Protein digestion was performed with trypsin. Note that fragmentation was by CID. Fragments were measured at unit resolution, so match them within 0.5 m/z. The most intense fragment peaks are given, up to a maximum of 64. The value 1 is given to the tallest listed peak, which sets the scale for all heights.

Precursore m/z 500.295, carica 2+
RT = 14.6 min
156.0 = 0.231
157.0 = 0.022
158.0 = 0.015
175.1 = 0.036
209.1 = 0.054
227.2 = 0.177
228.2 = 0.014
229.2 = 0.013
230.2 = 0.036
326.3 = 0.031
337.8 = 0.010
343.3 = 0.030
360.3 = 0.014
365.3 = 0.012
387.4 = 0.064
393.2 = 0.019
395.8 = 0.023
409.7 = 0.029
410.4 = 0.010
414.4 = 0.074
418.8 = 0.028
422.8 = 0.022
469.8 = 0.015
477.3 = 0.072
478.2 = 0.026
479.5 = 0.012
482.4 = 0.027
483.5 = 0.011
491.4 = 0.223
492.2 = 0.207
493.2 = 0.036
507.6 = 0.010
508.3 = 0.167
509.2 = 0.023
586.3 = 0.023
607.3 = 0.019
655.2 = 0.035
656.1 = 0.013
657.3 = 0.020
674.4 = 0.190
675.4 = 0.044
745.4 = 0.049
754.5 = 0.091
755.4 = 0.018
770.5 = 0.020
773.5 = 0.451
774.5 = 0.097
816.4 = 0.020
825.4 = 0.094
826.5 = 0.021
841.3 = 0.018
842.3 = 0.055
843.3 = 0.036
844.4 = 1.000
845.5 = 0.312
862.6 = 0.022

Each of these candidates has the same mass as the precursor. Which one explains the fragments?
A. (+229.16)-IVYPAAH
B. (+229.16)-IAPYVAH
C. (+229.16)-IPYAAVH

Best fit: B
Matched fragment ions of the b and y series: 6 for A, 10 for B and 7 for C.

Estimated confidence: confident
Marked peaks:
* 156.0 = y1
* 227.2 = y2
* 586.3 = y5
* 343.3 = b1
* 414.4 = b2
* 674.4 = b4
* 773.5 = b5
* 844.4 = b6
* 209.1 = y2-18
* 491.4 = p-18^2+
* 675.4 = b4 M+1
* 774.5 = b5 M+1
* 845.5 = b6 M+1